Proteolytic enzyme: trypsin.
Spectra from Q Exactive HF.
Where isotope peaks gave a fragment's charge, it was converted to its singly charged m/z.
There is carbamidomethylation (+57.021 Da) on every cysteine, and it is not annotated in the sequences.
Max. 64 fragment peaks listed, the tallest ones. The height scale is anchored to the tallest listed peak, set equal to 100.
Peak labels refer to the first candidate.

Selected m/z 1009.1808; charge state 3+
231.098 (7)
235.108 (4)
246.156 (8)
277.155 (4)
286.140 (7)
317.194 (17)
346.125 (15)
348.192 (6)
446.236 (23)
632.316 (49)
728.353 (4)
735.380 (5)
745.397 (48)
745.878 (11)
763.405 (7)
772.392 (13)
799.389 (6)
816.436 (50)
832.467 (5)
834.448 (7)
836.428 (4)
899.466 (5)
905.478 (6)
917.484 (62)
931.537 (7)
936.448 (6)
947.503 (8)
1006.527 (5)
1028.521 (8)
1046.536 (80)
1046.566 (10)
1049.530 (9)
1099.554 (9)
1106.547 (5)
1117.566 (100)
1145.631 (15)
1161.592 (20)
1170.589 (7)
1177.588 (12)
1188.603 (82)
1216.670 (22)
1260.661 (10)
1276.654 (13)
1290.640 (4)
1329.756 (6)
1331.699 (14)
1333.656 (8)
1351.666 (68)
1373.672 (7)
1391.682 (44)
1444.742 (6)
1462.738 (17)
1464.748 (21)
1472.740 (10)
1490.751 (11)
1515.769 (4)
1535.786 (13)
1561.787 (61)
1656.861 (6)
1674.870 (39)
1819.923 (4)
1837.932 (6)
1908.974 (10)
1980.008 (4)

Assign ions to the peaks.
231.10 b_2, 235.11 int. YA, 246.16 y_2, 277.16 int. LY, 286.14 int. AVD, 317.19 y_3, 346.13 b_3, 348.19 int. ALY, 446.24 y_4, 632.32 y_5, 728.35 b_7, 745.40 y_6, 745.88 b_15²⁺, 772.39 b_16-H2O²⁺, 799.39 b_8, 816.44 y_7, 899.47 y_8-H2O, 917.48 y_8, 936.45 b_9, 1028.52 y_9-H2O, 1046.54 y_9, 1049.53 b_10, 1099.55 y_10-H2O, 1106.55 b_11, 1117.57 y_10, 1170.59 y_11-H2O, 1177.59 b_12, 1188.60 y_11, 1276.65 b_13, 1331.70 y_26-H2O²⁺, 1333.66 y_12-H2O, 1351.67 y_12, 1373.67 b_14-H2O, 1391.68 b_14, 1462.74 y_28²⁺, 1464.75 y_13, 1472.74 b_15-H2O, 1490.75 b_15, 1535.79 y_14, 1561.79 b_16, 1656.86 b_17-H2O, 1674.87 b_17, 1819.92 b_18-H2O, 1837.93 b_18, 1908.97 b_19, 1980.01 b_20

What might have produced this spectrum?
1) TEDPLTAAHLGAVDVALYAAETALWEAAR, 99%

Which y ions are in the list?
y2, y3, y4, y5, y6, y7, y8, y9, y10, y11, y12, y13, y14 and y28.